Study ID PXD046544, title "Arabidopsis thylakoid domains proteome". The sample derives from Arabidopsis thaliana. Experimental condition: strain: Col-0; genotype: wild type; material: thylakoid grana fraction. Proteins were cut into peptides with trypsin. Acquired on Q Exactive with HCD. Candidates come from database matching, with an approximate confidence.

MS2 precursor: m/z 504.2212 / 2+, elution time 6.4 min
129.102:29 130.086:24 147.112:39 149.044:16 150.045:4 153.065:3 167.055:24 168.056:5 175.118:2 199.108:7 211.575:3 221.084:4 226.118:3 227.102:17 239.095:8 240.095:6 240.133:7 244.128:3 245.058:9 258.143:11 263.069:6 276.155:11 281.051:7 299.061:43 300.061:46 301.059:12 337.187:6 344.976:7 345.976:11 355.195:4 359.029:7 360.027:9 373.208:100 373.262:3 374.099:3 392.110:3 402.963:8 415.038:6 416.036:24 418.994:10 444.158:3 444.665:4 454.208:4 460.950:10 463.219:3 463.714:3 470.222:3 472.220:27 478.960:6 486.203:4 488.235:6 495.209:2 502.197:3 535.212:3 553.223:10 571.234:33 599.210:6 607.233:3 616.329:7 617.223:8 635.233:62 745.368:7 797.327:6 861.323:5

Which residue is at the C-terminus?
Lysine, symbol K.

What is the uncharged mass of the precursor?
Taking the proton mass 1.00728 off the m/z and then multiplying by 2 gives 1006.428 Da.

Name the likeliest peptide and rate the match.
* (fo)-SM(ox)EKDPEK (85%)

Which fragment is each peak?
147.112 is y1 +K, 276.155 is y2 +E, 373.208 is y3 +P, 488.235 is y4 +D, 616.329 is y5 +K, 745.368 is y6 +E, 263.069 is b2 +(fo)-SM(ox), 392.110 is b3 +E, 635.233 is b5 +KD, 861.323 is b7 +PE, 129.102 is y1-H2O, 130.086 is y1-NH3, 258.143 is y2-H2O, 355.195 is y3-H2O, 470.222 is y4-H2O, 245.058 is b2-H2O, 374.099 is b3-H2O, 502.197 is b4-H2O, 571.234 is b5-CH4SO, 617.223 is b5-H2O, 797.327 is b7-CH4SO, 472.220 is precursor-CH4SO++, 495.209 is precursor-H2O++, 199.108 is internal PE-CO, 227.102 is internal PE, 244.128 is internal KD

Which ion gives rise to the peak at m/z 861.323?
Ion: b7. m/z: 861.323. Corresponds to the first 7 residues (SMEKDPE), charge 1+.

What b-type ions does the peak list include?
b2, b3, b5 and b7.